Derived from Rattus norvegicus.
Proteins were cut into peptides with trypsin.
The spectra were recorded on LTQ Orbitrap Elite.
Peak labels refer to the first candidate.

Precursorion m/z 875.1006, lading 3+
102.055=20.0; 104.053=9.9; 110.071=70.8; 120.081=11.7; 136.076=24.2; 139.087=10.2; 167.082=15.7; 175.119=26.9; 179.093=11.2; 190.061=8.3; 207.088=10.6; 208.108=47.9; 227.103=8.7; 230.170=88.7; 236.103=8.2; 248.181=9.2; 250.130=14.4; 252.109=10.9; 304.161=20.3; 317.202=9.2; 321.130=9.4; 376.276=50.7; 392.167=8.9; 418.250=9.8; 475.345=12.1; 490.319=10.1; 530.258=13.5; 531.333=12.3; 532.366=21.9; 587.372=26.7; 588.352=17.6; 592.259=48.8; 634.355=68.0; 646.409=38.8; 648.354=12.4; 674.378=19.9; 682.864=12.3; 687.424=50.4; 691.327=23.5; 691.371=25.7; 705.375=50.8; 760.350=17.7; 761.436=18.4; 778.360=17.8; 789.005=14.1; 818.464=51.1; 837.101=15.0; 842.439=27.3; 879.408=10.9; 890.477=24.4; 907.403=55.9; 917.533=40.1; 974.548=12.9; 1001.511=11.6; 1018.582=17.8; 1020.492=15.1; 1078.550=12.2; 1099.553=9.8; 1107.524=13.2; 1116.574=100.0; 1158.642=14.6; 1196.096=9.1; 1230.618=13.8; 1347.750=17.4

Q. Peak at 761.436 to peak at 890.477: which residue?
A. It works out to 129.041, which fits glutamate (E) (residue mass 129.043).

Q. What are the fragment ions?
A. 376.276 y1 | 475.345 y2 | 532.366 y3 | 646.409 y4 | 761.436 y5 | 890.477 y6 | 1116.574 y8 | 1230.618 y9 | 317.202 b1 | 418.250 b2 | 531.333 b3 | 588.352 b4 | 687.424 b5 | 818.464 b6 | 917.533 b7 | 1018.582 b8 | 1001.511 y7-18 | 1099.553 y8-17 | 1158.642 b10-98 | 648.354 b11-98(2+) | 705.375 b12-98(2+) | 842.439 precursor-98(3+) | 227.103 int PE | 252.109 int HN | 102.055 Imm-E | 104.053 Imm-M | 110.071 Imm-H | 230.170 whole tag

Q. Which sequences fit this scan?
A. [TMT6plex]-STIGVMVTAS[Phospho]HNPEEDNGVK[TMT6plex]
Certainty: firm

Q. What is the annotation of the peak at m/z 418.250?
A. Ion: b2. m/z: 418.250. Corresponds to the first 2 residues (ST), charge 1+.

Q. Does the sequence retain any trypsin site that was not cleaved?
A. No.

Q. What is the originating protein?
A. Phosphoacetylglucosamine mutase (Pgm3, A6I1U8), residues 55 to 74.

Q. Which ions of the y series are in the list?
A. y1, y2, y3, y4, y5, y6, y8 and y9.